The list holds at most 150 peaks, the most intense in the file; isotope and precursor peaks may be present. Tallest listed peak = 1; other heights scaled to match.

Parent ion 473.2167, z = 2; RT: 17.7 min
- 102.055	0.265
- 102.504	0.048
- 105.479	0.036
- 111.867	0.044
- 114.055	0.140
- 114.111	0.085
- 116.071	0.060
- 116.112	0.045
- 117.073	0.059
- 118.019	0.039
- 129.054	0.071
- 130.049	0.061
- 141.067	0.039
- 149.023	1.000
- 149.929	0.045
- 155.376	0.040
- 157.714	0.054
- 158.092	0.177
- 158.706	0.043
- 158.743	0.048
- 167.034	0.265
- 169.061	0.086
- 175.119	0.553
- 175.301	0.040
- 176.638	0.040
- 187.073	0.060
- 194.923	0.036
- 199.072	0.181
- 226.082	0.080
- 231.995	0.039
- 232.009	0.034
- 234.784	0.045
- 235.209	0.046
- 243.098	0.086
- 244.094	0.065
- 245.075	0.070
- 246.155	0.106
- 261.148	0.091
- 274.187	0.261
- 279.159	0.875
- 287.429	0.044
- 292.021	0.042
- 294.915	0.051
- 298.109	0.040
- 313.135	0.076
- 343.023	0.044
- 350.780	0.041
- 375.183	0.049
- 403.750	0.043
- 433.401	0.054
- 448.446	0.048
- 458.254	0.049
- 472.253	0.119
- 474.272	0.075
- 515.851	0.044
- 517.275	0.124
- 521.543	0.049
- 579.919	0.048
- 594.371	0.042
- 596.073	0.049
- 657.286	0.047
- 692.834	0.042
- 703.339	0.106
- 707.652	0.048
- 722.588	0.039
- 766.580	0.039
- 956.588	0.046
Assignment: (+42.01)-AEGENEVR (high)
Formula: C37H60N12O17 | Theoretical neutral mass: 944.4199 Da | Share of listed intensity explained: 24% | Backbone bonds with an ion: 4 of 7 | From protein: Isoform T1 of Sestrin-1 (SESN1, Q9Y6P5-2) | Residues: 2-9 | Organism: Homo sapiens | Neutral mass: 944.419 Da | Order not shown by the fragments: A1-E2, G3-E4, N5-E6
What each peak is: 175.119 is y(1); 274.187 is y(2); 517.275 is y(4); 703.339 is y(6); 243.098 is b(2); 158.092 is y(1)-NH3; 102.055 is Imm-E; 114.111 is tag reporter; 116.112 is tag reporter

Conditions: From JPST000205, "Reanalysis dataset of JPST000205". Sample species: Homo sapiens. Experimental condition: strain: HCT116; material: cells; health: colorectal cancer; itraq mix: metastatic clone (116, 117) vs non-metastatic parent clone (114, 115). Digestion enzyme: trypsin. Spectra from LTQ Orbitrap Velos.